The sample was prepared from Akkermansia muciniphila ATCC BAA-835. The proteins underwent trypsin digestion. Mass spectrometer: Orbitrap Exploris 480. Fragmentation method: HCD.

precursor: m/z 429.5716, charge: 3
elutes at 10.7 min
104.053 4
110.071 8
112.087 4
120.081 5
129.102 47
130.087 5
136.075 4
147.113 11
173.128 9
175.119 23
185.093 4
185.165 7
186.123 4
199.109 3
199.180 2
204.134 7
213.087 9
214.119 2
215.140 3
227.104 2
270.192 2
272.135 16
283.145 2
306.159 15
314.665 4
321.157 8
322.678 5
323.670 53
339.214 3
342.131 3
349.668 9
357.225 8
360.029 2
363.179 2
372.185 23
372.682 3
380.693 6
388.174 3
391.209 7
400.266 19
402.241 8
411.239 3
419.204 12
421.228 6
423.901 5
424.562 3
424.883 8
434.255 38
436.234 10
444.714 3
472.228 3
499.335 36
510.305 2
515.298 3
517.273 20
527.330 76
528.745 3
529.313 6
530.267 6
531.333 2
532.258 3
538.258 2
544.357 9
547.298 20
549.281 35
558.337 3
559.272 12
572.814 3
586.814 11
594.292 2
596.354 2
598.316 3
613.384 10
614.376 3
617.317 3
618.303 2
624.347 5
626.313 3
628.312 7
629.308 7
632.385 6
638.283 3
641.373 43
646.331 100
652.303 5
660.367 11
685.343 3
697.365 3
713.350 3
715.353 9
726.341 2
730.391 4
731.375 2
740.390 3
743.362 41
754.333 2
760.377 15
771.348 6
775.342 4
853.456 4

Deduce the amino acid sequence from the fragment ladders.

The 3+ precursor ion, m/z 429.5716, has neutral mass 1285.693 Da.

Series: y; read from: C-terminus; start: water plus a proton (19.018):
y1 175.119: +156.101 = R
y2 306.159: +131.040 = M
y3 434.255: +128.096 = K
y4 549.281: +115.026 = D
y5 646.331: +97.050 = P
y6 760.377: +114.046 = N
What remains between the final y ion and the whole peptide (MH+)? 526.32 = a gap (residues unknown)

The b series is read from the N-terminus and starts from a proton (1.007):
b2 270.192: +269.185 = tentatively L/I + R, order unknown
b3 357.225: +87.033 = S
b5 527.330: +170.105 = tentatively A + V, or G + L/I, order unknown
b6 641.373: +114.043 = N
b8 853.456: +212.083 = tentatively D + P, order unknown
From the last b ion to the whole peptide (MH+, less water): 415.23 = a gap (residues unknown)

Combined: <gap 269.185>S<gap 170.105>NPDKMR. These steps give only the mass of each gap.

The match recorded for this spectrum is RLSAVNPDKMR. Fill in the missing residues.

- RL: calculated 269.185, observed 269.185
- AV: calculated 170.106, observed 170.105
Its calculated mass is 1285.692 Da, and the precursor gives 1285.693.

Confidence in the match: high, 99%
Matched peaks: 175.119 -> y1; 306.159 -> y2; 434.255 -> y3; 549.281 -> y4; 646.331 -> y5; 323.670 -> y5^2+; 760.377 -> y6; 380.693 -> y6^2+; 270.192 -> b2; 357.225 -> b3; 527.330 -> b5; 641.373 -> b6; 853.456 -> b8; 532.258 -> y4-NH3; 629.308 -> y5-NH3; 314.665 -> y5-H2O^2+; 339.214 -> b3-H2O; 411.239 -> b4-NH3; 510.305 -> b5-NH3; 624.347 -> b6-NH3; 499.335 -> a5; 185.093 -> internal PD-CO; 186.123 -> internal VN-CO; 213.087 -> internal PD; 214.119 -> internal VN; 372.185 -> internal SAVN; 104.053 -> M immonium; 112.087 -> R-NH3 immonium